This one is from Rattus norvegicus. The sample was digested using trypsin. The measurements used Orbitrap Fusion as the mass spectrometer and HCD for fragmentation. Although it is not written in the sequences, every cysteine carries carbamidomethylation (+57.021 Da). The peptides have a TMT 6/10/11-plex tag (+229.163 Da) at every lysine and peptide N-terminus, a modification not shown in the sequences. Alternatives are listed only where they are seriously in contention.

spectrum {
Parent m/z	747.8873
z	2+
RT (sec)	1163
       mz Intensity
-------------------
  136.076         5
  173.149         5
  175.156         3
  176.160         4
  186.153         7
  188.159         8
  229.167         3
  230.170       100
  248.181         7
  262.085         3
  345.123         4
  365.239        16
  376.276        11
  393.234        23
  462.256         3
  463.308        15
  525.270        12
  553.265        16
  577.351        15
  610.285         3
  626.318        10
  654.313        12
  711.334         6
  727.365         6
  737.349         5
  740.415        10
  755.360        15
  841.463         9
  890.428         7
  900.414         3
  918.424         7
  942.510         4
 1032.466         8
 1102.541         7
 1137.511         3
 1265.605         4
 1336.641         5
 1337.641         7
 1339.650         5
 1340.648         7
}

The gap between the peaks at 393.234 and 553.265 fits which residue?
Observed 160.031, residue mass 160.031, matched to cysteine (C) with carbamidomethylation.

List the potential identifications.
* YCTTYNSK	0.99

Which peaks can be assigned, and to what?
* 136.08 = Imm-Y
* 230.17 = cleaved tag
* 262.09 = int CT
* 365.24 = a1
* 376.28 = y1
* 393.23 = b1
* 463.31 = y2
* 525.27 = a2
* 553.27 = b2
* 577.35 = y3
* 626.32 = a3
* 654.31 = b3
* 727.37 = a4
* 737.35 = b4-H2O
* 740.42 = y4
* 755.36 = b4
* 841.46 = y5
* 890.43 = a5
* 900.41 = b5-H2O
* 918.42 = b5
* 942.51 = y6
* 1032.47 = b6
* 1102.54 = y7

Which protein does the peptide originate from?
Calcium-transporting ATPase type 2C member 1 (Atp2c1, Q64566), residues 489 to 496.

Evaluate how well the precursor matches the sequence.
Against the calculated m/z of 747.8868, the error is +0.7 ppm.

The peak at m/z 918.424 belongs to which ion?
At m/z 918.424: b5, corresponding to the first 5 residues (YCTTY), charge 1+.

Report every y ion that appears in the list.
y1, y2, y3, y4, y5, y6 and y7.